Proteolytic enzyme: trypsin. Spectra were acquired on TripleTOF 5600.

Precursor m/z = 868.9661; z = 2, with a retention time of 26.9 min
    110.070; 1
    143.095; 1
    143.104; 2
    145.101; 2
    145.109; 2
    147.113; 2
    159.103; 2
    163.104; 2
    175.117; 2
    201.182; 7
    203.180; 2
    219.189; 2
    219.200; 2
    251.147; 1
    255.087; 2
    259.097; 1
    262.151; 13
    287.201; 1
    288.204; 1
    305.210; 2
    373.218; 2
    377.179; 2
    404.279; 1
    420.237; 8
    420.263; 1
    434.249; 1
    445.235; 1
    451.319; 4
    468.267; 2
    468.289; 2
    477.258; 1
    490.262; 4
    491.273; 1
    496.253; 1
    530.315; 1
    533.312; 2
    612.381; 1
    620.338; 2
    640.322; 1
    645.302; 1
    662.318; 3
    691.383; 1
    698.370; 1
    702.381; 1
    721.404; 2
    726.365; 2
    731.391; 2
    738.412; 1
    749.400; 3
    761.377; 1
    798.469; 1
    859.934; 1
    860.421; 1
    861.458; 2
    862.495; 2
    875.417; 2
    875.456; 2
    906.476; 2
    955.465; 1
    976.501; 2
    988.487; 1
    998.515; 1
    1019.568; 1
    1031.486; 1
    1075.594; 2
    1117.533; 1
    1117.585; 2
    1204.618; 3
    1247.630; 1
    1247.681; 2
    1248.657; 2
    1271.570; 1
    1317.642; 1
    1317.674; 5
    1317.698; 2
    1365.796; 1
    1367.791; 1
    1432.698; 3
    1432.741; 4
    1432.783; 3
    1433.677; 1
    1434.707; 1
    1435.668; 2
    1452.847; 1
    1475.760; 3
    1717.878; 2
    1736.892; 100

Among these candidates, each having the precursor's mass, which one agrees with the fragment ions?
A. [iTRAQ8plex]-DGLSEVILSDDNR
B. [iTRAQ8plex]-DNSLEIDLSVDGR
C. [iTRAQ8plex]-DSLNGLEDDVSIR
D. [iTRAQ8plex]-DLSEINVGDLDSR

(D)

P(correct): 90%
Peaks accounted for:
mz,ion
175.117,y1
262.151,y2
377.179,y3
420.237,b1
490.262,y4
662.318,y6
721.404,a4
731.391,b4-18
749.400,b4
761.377,y7
859.934,prec-18(2+)
862.495,b5
875.417,y8
988.487,y9
1075.594,b7
1117.533,y10
1247.630,b9
1317.674,y12
1475.760,b11
1736.892,prec